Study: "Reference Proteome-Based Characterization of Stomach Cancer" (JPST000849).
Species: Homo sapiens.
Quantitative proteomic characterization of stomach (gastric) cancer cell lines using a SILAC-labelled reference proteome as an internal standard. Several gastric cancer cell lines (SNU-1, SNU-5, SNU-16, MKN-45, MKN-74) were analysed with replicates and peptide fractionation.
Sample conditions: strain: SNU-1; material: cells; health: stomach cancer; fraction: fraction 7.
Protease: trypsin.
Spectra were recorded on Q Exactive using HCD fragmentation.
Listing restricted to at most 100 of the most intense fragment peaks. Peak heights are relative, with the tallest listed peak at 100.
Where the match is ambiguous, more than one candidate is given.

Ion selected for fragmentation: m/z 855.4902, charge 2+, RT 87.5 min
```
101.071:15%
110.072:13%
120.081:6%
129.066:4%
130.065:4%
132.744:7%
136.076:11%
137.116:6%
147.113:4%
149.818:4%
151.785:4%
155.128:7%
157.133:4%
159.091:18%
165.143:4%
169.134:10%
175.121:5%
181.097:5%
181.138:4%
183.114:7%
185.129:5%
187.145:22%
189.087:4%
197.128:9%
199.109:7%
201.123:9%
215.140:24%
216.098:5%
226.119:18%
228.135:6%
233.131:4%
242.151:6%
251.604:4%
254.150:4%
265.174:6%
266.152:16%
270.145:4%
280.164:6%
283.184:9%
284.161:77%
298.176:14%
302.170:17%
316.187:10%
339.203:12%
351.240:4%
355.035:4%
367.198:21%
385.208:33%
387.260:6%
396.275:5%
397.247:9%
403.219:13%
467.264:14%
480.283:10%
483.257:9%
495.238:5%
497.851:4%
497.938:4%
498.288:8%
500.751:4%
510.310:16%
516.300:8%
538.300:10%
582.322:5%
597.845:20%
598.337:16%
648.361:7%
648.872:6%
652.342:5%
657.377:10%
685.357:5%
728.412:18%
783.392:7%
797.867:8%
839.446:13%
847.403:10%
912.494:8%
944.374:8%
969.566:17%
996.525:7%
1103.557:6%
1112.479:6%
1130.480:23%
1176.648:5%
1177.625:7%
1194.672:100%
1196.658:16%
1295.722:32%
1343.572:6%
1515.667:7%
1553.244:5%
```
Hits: {"ISTITPQIQAFNLQK[Label:13C(6)15N(2)]": 0.99}
Modifications: a heavy SILAC label on K15 | Chemical formula: C71[13C]6H128N18[15N]2O23 | Calculated mass: 1708.9603 Da | Source protein: Cell division cycle protein 27 homolog (CDC27, P30260) | Residues: 442-456 | Species: Homo sapiens
Assignments:
| m/z | ion |
|---|---|
| 155.128 | y1 |
| 283.184 | y2 |
| 396.275 | y3 |
| 510.310 | y4 |
| 657.377 | y5 |
| 728.412 | y6 |
| 969.566 | y8 |
| 1194.672 | y10 |
| 597.845 | y10++ |
| 1295.722 | y11 |
| 648.361 | y11++ |
| 201.123 | b2 |
| 302.170 | b3 |
| 516.300 | b5 |
| 137.116 | y1-H2O |
| 265.174 | y2-H2O |
| 839.446 | y7-NH3 |
| 1177.625 | y10-NH3 |
| 183.114 | b2-H2O |
| 284.161 | b3-H2O |
| 397.247 | b4-H2O |
| 498.288 | b5-H2O |
| 298.176 | internal-TIT-H2O |
| 316.187 | internal-TIT |
| 339.203 | internal-PQI |
| 403.219 | internal-STIT |
| 467.264 | internal-PQIQ |
| 538.300 | internal-PQIQA |
| 101.071 | imm Q |
| 120.081 | imm F |